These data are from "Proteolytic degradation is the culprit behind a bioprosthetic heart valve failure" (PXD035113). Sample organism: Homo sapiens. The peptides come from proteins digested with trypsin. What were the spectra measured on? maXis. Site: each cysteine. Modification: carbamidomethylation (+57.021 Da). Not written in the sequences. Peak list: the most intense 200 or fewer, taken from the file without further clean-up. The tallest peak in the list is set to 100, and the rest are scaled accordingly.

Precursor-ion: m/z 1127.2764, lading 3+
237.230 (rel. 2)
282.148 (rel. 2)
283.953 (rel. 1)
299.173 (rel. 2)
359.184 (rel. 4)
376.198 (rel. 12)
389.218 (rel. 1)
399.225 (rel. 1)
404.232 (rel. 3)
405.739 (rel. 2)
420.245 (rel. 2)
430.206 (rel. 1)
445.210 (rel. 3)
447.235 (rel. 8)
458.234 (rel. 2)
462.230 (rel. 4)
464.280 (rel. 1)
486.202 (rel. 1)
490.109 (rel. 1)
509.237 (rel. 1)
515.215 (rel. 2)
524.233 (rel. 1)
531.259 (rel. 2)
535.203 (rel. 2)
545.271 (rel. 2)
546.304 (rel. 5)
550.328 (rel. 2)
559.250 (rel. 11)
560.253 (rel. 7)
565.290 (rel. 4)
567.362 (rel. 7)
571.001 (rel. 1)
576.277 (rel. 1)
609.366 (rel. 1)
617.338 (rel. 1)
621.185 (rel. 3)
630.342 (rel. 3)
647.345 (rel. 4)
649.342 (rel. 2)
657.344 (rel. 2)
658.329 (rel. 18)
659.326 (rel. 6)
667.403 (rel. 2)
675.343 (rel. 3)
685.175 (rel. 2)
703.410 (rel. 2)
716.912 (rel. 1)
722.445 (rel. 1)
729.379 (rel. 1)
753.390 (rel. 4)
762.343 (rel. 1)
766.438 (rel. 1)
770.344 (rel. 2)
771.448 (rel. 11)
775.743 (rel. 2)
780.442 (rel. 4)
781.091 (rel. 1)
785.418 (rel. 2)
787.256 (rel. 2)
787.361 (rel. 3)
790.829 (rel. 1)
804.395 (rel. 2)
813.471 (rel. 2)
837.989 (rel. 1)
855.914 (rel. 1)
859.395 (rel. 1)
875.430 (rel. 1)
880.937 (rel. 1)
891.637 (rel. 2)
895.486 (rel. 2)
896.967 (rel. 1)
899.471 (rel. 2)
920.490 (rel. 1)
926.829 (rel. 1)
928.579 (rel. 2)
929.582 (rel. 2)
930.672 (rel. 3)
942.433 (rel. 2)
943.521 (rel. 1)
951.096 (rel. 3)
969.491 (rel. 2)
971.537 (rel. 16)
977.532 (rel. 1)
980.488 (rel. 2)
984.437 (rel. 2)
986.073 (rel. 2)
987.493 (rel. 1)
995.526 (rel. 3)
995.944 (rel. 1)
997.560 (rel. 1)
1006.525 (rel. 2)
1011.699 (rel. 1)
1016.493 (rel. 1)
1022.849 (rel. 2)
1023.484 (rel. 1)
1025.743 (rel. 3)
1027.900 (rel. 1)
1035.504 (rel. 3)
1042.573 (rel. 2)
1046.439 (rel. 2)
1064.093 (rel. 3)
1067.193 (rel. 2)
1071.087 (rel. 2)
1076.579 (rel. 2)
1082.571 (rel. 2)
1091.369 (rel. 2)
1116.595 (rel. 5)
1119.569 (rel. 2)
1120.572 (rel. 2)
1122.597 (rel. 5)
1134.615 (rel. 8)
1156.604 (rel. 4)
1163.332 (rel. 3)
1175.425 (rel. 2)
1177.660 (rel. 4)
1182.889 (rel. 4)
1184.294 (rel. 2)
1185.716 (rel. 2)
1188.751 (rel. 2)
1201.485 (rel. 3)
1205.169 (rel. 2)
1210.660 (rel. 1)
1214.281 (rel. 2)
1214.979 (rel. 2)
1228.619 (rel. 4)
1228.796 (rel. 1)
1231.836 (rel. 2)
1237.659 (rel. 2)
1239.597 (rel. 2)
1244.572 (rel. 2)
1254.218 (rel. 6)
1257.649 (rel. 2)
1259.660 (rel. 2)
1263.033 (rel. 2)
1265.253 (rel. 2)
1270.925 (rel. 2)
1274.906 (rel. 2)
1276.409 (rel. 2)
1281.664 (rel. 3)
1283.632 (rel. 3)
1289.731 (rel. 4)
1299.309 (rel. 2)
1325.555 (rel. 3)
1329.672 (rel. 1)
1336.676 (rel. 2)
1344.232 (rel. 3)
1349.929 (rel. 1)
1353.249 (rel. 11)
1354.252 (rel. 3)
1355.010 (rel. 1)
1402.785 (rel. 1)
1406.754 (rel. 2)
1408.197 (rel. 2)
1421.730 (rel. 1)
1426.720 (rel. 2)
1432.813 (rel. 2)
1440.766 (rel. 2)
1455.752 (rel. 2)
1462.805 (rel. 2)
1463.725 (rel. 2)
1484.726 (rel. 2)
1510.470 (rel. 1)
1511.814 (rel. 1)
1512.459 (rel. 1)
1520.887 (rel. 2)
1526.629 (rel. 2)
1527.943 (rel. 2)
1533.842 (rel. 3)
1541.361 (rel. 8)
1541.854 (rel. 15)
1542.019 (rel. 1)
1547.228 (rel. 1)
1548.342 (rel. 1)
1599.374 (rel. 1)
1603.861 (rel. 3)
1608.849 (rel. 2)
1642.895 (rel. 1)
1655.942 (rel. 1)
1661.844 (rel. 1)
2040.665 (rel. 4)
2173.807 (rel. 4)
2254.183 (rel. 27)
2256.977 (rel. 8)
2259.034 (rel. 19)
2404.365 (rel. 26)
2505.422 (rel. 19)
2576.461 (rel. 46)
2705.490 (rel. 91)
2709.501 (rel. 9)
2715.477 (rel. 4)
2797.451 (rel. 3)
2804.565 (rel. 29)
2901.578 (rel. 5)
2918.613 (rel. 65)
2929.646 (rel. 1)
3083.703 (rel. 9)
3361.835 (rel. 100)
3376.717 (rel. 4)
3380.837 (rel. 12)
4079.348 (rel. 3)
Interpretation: not identified
Neutral mass: 3378.807 Da